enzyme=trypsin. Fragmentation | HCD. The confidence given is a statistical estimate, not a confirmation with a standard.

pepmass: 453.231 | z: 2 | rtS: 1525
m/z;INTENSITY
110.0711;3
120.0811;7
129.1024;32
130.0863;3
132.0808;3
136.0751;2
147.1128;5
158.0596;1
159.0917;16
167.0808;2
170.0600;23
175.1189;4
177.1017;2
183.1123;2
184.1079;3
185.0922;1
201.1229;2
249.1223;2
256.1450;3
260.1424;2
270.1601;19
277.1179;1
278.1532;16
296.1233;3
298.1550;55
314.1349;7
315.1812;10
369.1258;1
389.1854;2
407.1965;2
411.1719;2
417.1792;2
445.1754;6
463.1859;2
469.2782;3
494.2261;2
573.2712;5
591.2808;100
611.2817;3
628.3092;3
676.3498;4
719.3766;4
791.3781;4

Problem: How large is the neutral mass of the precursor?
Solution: The neutral mass is 904.447 Da, from (m/z − 1.00728) × 2.

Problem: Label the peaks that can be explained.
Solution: 147.1128 y1; 278.1532 y2; 407.1965 y3; 494.2261 y4; 591.2808 y5; 719.3766 y6; 315.1812 b2; 628.3092 b5; 129.1024 y1-H2O; 130.0863 y1-NH3; 260.1424 y2-H2O; 389.1854 y3-H2O; 573.2712 y5-H2O; 298.1550 b2-NH3; 611.2817 b5-NH3; 167.0808 int(PS-H2O); 185.0922 int(PS); 296.1233 int(PSE-H2O); 314.1349 int(PSE); 445.1754 int(PSEM); 159.0917 imm. W

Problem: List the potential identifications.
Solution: WKPSEMK [0.99]

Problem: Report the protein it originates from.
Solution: Ubiquitin carboxyl-terminal hydrolase 47 (USP47, Q96K76), residues 1232 to 1238.

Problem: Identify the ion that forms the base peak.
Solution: Ion y5 is the peak at m/z 591.2808: the last 5 residues (PSEMK), charge 1+.